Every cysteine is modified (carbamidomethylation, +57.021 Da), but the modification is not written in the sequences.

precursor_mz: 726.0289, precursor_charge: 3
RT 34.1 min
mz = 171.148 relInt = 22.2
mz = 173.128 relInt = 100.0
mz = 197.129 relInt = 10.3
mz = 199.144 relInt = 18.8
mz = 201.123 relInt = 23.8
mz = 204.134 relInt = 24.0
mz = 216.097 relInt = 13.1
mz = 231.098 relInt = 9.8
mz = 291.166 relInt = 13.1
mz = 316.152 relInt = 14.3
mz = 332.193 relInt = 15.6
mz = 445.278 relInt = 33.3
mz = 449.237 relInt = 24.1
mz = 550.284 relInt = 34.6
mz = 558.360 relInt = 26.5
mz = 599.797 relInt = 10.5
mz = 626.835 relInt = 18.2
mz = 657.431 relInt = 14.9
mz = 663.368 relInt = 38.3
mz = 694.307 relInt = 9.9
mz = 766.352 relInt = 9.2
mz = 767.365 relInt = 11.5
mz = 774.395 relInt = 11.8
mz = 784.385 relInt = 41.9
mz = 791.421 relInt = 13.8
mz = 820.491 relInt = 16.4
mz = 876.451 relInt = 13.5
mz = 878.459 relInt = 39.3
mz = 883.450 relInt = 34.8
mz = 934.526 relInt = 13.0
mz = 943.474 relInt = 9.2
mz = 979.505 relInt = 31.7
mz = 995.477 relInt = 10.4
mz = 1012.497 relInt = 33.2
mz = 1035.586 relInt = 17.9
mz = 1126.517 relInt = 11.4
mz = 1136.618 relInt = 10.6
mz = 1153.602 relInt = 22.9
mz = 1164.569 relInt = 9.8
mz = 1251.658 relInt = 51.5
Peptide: VPVGNSTEVENATSQLTGTSGK 99%
Monoisotopic mass: 2175.0655 Da; Protein match: Lipoyl synthase, mitochondrial (LIP5, P32875); Protein positions: 48-69; Species: Saccharomyces cerevisiae; Neutral mass: 2175.065 Da; Order not fixed by the main ion series: V1-P2, V3-E8, N11-A12, G18-T19, G21-K22
What each peak is:
y(2) +GK 204.134
y(3) +S 291.166
y(5) +GT 449.237
y(6) +T 550.284
y(7) +L 663.368
y(7)(2+) 332.193
y(8) +Q 791.421
y(9) +S 878.459
y(10) +T 979.505
b(2) +VP 197.129
b(8) 784.385
b(9) +V 883.450
b(10) +E 1012.497
y(8)-NH3 774.395
b(8)-NH3 767.365
b(10)-NH3 995.477
int. SQ 216.097
int. TE 231.098

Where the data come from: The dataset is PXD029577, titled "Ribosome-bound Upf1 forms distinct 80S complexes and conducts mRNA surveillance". Organism of origin: Saccharomyces cerevisiae. Sample details: method: Orbitrap Fusion Lumos, C-terminal FLAG tag dataset. Enzyme used for proteolysis: trypsin.